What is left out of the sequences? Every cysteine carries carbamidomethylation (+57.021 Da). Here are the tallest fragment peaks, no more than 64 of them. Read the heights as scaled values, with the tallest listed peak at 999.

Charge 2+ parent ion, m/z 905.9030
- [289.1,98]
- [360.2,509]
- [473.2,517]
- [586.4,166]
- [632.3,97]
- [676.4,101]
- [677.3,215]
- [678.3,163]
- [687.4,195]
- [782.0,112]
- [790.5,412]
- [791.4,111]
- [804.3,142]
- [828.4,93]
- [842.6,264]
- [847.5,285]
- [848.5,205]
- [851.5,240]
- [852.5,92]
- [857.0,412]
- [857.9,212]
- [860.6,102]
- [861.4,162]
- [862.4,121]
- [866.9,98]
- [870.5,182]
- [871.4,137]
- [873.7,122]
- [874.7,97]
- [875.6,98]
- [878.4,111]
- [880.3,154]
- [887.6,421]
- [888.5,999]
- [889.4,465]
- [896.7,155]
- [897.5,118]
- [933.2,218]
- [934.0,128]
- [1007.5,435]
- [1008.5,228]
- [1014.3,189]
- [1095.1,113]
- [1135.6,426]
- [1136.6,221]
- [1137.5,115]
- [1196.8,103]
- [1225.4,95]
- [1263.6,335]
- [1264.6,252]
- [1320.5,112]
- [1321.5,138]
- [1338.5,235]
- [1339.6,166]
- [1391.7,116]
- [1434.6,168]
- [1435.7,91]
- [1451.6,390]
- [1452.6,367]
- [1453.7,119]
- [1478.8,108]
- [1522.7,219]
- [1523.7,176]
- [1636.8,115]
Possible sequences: {"ACTSQQQCCTLLANR": "99%"}
PTMs: only the fixed ones | Elemental formula: C69H119N25O26S3 | Precursor mass error: -0.3 ppm | Intensity explained: 53% | Backbone bonds with an ion: 14 of 14 | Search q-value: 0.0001 | Protein match: Pherophorin domain-containing protein (CHLRE_07g346698v5, A0A2K3DL16) | Protein's organism: Chlamydomonas reinhardtii | Observed mass: 1809.791 Da
Fragment matches:
289.1,y2
360.2,y3
473.2,y4
586.4,y5
632.3,y10^2
676.4,b6
687.4,y6
790.5,y13^2
804.3,b7
847.5,y7
870.5,y14^2
896.7,p-18^2
1007.5,y8
1008.5,y8 M+1
1135.6,y9
1136.6,y9 M+1
1225.4,b10
1263.6,y10
1264.6,y10 M+1
1320.5,b11-18
1321.5,b11-17
1338.5,b11
1339.6,b11 M+1
1391.7,y11
1434.6,b12-17
1435.7,b12-17 M+1
1451.6,b12
1452.6,b12 M+1
1478.8,y12
1522.7,b13
1523.7,b13 M+1
1636.8,b14

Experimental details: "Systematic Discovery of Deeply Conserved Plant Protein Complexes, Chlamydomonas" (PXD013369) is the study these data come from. The sample material stems from Chlamydomonas reinhardtii. Native lysis (liquid N2 grinding, freeze-thaw, NP40 buffer, sonication) or CelLytic PN nuclear extraction; SEC (BioSep-SEC-s4000) or mixed-bed ion exchange (PolyWAX-PolyWAX-PolyCAT); trypsin digestion (SP3 or in solution); C18 desalting; 75 min topspeed CID LC-MS/MS on Orbitrap Fusion or Fusion Lumos. Recorded for this sample: run type: fraction series; material: whole cells; fraction: 50. Proteins were digested with trypsin. Fragmented using CID. MS2 resolution: low (0.5 m/z tolerance).